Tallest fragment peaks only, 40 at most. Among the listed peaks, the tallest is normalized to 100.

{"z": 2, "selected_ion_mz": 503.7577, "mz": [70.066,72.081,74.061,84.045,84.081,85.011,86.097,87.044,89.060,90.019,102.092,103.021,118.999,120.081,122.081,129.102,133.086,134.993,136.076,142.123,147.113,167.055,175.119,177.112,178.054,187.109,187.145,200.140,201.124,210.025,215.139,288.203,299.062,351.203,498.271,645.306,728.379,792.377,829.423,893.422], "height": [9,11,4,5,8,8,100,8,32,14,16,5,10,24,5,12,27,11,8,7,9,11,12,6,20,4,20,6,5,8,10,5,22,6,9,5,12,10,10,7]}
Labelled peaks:
147.113: y1 +K
351.203: y3 +GF
498.271: y4 +F
645.306: y5 +M[Oxidation]
792.377: y6 +F
893.422: y7 +T
215.139: b2 +IT
129.102: y1-H2O
728.379: y6-CH4SO
829.423: y7-CH4SO
187.145: a2
74.061: imm. T
84.081: imm. K-NH3
86.097: imm. L/I
120.081: imm. F
Plausible peptides: {"ITFM[Oxidation]FGFK": "firm, 99%"}
Mass error: +1.5 ppm; Cleavages seen: 6 of 7; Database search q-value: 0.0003; Taxon: Saccharomyces cerevisiae; Residues the ladder does not order: G6-F7

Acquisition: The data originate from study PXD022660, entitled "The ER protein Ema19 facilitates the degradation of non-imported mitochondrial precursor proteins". Species in the dataset: Chlamydomonas reinhardtii and Saccharomyces cerevisiae. Recorded for this sample: material: cell lysate; medium: full medium with 2% glucose; extract: GFP-Trap co-immunoprecipitation, on-bead tryptic digest. Protein cleavage by trypsin. Instrument for these spectra: Q Exactive HF. The peak lists were processed by MaxQuant, which moves fragments of known charge to their 1+ m/z.